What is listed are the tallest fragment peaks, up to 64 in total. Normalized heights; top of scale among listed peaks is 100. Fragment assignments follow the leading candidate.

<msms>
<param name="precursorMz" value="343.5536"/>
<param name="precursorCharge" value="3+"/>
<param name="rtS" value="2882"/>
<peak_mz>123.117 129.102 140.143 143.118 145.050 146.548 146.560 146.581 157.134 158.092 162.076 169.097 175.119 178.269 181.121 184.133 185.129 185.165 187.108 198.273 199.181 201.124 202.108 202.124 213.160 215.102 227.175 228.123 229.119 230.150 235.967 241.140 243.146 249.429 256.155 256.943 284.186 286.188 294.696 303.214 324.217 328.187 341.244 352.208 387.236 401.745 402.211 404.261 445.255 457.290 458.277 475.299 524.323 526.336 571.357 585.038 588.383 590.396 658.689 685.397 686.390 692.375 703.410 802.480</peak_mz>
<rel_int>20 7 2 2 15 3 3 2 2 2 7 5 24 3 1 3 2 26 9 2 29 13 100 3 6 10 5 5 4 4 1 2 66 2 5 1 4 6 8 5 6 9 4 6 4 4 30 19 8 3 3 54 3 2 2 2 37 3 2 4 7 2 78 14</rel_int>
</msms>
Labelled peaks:
  157.13 int. IA-28
  158.09 y1-17
  175.12 y1
  185.13 int. IA
  185.17 int. IV-28
  187.11 int. VD-28
  199.18 a2
  201.12 int. DI-28
  213.16 int. IV
  215.10 int. VD
  227.18 b2
  229.12 int. DI
  230.15 int. TK
  286.19 y2-17
  294.70 y5(2+)
  303.21 y2
  328.19 int. IVD
  352.21 y6(2+)
  387.24 y3-17
  401.75 y7(2+)
  404.26 y3
  457.29 y4-18
  475.30 y4
  571.36 y5-17
  588.38 y5
  685.40 y6-18
  686.39 y6-17
  703.41 y6
  802.48 y7
ID: IIVDIATKR
Probability: 99%
Calculated monoisotopic mass: 1027.6390 Da
Error: -0.0 ppm
Explained intensity: 55%
Backbone bonds with an ion: 7 of 8
From protein: Kinetochore-associated protein NSL1 homolog (NSL1, Q96IY1)
Position in protein: 118-126
Residues whose order the peaks leave open: none

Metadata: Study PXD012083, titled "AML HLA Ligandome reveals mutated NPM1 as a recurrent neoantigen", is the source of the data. Derived from Homo sapiens. The sample: clinical group: acute myeloid leukemia; extract: HLA-bound peptides (immunoprecipitation). Note that the peptides were measured with no protease digestion. Fragmentation by HCD.